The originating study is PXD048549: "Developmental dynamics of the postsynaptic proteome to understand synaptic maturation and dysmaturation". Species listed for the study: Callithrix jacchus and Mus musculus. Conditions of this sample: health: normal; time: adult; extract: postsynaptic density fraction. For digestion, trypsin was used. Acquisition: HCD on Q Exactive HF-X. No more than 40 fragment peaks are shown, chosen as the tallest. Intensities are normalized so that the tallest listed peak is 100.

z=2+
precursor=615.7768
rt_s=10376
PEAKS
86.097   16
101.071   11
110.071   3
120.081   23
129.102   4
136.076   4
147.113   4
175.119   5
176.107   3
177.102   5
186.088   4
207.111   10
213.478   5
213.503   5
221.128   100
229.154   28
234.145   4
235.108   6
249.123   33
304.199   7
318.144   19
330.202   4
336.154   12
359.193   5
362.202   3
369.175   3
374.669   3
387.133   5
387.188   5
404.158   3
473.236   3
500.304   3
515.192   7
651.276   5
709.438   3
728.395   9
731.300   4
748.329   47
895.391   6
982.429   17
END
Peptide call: TFSFPC[Carboxymethyl]QQSK (99%)
Modifications: carboxymethylation on C6
Elemental formula: C54H79N13O18S
Theoretical neutral mass: 1229.5387 Da
Intensity explained: 73%
Cleavages seen: 7 of 9
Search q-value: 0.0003
Observed mass: 1229.539 Da
Termini: one end was not made by the enzyme
Peaks accounted for: immonium Q (101.071) | immonium F (120.081) | y1-H2O (129.102) | y1 (147.113) | internal-FS-CO (207.111) | a2 (221.128) | y2 (234.145) | internal-FS (235.108) | b2 (249.123) | b3-H2O (318.144) | b3 (336.154) | y3 (362.202) | y6²⁺ (374.669) | internal-PC[Carboxymethyl]Q (387.133) | y4-NH3 (473.236) | internal-PC[Carboxymethyl]QQ (515.192) | y5 (651.276) | y6-NH3 (731.300) | y6 (748.329) | y7 (895.391) | y8 (982.429)